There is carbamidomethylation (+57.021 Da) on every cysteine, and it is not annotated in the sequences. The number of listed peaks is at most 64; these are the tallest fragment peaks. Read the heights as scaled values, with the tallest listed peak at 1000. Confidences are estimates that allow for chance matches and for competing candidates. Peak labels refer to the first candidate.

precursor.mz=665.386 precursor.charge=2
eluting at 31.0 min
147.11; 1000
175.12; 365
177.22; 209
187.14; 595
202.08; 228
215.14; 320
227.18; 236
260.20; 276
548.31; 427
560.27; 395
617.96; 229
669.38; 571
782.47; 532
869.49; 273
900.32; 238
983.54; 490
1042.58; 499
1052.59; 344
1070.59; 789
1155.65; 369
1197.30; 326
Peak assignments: 147.11 is y1, 202.08 is internal SN, 227.18 is internal LI, 260.20 is y2, 548.31 is y5, 669.38 is b5, 782.47 is b6, 869.49 is b7, 983.54 is b8, 1042.58 is y9-NH3, 1070.59 is b9
Match: NRWVLISNSIK [99%]
Calculated monoisotopic mass: 1328.7565 Da
Intensity explained: 61%
Bonds covered: 6 of 10
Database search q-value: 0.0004
Neutral mass: 1328.757 Da

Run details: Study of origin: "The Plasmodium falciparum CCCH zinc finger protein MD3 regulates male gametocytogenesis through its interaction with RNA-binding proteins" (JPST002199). The study asks how the CCCH zinc finger protein MD3 controls male gametocyte development in Plasmodium falciparum. Proximity labelling (BioID) of MD3 in gametocytes, followed by mass spectrometry of the biotinylated proteins, was used to map its interaction network. Sample details: organism: Plasmodium falciparum. Proteolysis was carried out with trypsin. Frag. method: HCD.